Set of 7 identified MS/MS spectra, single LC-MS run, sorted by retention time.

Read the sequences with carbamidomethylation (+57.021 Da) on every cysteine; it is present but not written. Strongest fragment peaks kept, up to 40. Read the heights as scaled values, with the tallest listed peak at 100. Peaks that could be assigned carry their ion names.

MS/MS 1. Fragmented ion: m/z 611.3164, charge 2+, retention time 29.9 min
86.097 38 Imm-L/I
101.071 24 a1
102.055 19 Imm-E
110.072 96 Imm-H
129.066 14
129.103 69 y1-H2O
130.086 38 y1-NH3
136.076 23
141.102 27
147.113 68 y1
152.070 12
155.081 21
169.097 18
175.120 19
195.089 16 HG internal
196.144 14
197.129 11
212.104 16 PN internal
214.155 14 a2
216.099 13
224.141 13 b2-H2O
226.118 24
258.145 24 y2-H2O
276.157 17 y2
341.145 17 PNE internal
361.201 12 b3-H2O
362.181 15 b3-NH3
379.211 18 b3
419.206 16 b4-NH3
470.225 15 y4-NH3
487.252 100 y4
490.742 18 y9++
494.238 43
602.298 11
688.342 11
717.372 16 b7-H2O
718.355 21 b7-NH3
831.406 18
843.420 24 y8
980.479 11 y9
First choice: QLHGIADPNEK 0.99
Elemental formula: C52H84N16O18 | Theoretical neutral mass: 1220.6149 Da | Residues the ladder does not order: Q1-L2, G4-D7, P8-N9

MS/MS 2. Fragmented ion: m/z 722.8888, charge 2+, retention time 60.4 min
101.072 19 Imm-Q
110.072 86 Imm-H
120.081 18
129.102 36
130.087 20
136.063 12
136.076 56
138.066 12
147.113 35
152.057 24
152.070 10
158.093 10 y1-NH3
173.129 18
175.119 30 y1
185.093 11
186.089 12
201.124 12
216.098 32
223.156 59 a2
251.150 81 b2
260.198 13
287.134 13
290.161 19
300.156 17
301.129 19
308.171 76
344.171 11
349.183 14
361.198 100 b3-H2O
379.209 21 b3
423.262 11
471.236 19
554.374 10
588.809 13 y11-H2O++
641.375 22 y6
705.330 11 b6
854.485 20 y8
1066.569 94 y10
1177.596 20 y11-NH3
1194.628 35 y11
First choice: HLQPDNVGPLAQR 0.99
Elemental formula: C62H101N21O19 | Theoretical neutral mass: 1443.7583 Da | Residues the ladder does not order: H1-L2, P4-D5, G8-Q12

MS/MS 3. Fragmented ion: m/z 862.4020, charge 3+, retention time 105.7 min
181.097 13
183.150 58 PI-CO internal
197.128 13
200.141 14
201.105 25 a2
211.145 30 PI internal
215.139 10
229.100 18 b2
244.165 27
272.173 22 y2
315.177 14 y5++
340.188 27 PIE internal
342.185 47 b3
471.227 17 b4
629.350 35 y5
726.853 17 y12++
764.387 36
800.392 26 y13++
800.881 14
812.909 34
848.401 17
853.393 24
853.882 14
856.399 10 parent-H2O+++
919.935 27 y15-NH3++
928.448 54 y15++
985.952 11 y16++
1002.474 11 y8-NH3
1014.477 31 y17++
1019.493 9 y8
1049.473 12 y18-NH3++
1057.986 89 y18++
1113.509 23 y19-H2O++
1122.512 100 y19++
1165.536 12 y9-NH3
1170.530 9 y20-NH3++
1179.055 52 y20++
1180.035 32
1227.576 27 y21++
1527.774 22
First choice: MPIESGDQQFGNVYFQDNSRPR 0.99
Elemental formula: C111H165N33O37S | Theoretical neutral mass: 2584.1765 Da | Residues the ladder does not order: G11-Y14, F15-D17, N18-R20, P21-R22

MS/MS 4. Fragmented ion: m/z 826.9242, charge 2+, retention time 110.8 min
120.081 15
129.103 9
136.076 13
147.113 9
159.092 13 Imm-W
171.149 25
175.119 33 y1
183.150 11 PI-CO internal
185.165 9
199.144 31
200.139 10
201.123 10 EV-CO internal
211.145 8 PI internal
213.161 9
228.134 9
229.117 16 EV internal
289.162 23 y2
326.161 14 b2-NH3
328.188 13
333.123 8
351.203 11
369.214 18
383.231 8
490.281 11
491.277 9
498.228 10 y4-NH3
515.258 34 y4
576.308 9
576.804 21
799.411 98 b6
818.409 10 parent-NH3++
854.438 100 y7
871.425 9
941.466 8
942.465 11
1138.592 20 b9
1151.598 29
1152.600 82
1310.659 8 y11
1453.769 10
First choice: WRLEVDPIEPENR 0.90
Elemental formula: C73H113N21O23 | Theoretical neutral mass: 1651.8318 Da | Residues the ladder does not order: W1-R2, L3-D6, P7-E9, P10-E11

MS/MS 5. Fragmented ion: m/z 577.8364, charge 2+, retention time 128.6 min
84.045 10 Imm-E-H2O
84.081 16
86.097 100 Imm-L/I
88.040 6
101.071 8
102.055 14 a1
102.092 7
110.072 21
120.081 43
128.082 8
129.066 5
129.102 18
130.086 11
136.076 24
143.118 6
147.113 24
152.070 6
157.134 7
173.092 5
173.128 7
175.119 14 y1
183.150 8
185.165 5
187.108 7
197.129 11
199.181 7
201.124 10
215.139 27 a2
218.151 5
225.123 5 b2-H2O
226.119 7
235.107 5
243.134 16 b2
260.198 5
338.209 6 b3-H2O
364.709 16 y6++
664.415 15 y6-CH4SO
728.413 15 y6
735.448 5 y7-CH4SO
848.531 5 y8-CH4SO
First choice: EILAPIM[Oxidation]VPR 0.90
Elemental formula: C52H91N13O14S | Theoretical neutral mass: 1153.6529 Da | Residues the ladder does not order: E1-I2, L3-A4, P5-P9

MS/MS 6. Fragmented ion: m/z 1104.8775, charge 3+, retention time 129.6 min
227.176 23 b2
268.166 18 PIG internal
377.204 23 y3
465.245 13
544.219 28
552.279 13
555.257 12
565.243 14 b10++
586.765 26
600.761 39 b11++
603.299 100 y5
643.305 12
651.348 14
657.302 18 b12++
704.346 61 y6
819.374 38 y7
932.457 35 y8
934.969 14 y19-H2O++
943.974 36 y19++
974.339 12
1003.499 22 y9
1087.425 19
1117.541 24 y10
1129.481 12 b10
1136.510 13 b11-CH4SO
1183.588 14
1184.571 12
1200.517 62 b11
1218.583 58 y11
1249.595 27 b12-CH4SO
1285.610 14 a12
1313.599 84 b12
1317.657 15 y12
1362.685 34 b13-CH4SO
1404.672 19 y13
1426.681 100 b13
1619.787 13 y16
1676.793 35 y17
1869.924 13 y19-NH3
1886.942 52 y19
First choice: IIEGAM[Oxidation]SHNCAIIPIGGGTSVTNALDTPETEK 0.99
Elemental formula: C139H230N38O51S2 | Theoretical neutral mass: 3311.6014 Da | Residues the ladder does not order: E3-C10, P14-I15, G17-T19, P28-E29, T30-K32

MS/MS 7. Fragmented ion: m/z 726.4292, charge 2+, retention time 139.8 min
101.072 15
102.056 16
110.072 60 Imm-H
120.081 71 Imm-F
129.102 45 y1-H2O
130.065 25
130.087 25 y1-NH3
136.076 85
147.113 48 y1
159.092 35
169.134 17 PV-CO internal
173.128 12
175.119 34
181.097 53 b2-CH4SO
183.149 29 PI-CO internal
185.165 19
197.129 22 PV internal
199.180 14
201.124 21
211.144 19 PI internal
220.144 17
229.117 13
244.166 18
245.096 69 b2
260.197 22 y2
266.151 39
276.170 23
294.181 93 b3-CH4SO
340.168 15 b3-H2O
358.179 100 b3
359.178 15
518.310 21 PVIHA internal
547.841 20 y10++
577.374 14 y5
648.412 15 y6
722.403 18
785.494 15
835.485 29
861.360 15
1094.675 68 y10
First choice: M[Oxidation]PIPVIHAFGILK 0.99
Elemental formula: C70H114N16O15S | Theoretical neutral mass: 1450.8370 Da | Residues the ladder does not order: M1-P2, P4-H7, F9-I11

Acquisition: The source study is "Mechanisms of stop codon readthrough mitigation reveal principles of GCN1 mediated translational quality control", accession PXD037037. The study's record names Caenorhabditis elegans and Homo sapiens. The proteins underwent trypsin digestion. The instrument was Q Exactive HF, and the fragmentation method was HCD.